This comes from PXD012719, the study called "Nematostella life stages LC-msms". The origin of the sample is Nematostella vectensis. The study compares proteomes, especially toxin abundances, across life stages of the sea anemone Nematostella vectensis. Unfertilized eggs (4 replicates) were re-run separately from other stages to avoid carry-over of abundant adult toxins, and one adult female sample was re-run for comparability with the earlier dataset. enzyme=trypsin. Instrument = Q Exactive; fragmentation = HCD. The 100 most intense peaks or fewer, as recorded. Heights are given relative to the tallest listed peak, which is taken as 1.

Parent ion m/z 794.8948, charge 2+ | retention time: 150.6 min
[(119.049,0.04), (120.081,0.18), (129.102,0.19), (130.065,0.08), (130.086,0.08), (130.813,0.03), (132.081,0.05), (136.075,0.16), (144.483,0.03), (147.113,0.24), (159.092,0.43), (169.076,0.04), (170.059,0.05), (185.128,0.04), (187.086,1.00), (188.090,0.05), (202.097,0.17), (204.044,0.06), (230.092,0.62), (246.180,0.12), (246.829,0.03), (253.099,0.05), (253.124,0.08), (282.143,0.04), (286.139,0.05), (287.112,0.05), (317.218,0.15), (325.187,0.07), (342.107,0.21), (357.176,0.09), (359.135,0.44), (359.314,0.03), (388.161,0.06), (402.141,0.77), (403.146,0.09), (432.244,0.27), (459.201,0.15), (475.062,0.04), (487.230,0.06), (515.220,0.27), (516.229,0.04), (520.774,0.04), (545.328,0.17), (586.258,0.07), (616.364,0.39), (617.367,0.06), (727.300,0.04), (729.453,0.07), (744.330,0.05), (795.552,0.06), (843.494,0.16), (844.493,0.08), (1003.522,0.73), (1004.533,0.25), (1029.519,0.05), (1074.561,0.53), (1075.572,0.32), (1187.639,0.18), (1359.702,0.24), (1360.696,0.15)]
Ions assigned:
147.113: y1 +K
246.180: y2 +V
317.218: y3 +A
432.244: y4 +D
545.328: y5 +L
616.364: y6 +A
729.453: y7 +I
843.494: y8 +N
1003.522: y9 +C[Carbamidomethyl]
1074.561: y10 +A
1187.639: y11 +L
1359.702: y13 +GD
230.092: b1 +[Carbamyl]-W
287.112: b2 +G
402.141: b3 +D
515.220: b4 +L
586.258: b5 +A
129.102: y1-H2O
130.086: y1-NH3
202.097: a1
487.230: a4
185.128: int LA
286.139: int GDL
357.176: int GDLA
388.161: int C[Carbamidomethyl]NI
459.201: int LAC[Carbamidomethyl]N
159.092: W immonium
403.146: b3 13C
516.229: b4 13C
617.367: y6 13C
844.493: y8 13C
1004.533: y9 13C
1075.572: y10 13C
1360.696: y13 13C
Top hit: [Carbamyl]-WGDLAC[Carbamidomethyl]NIALDAVK
P(correct): 0.90
Modified residues: carbamylation on the N-terminus and carbamidomethylation on C6
Theoretical neutral mass: 1587.7715 Da
Mass error: +2.2 ppm
Matched intensity: 71%
Cleavages seen: 13 of 13
Measured neutral mass: 1587.775 Da
Order not shown by the fragments: none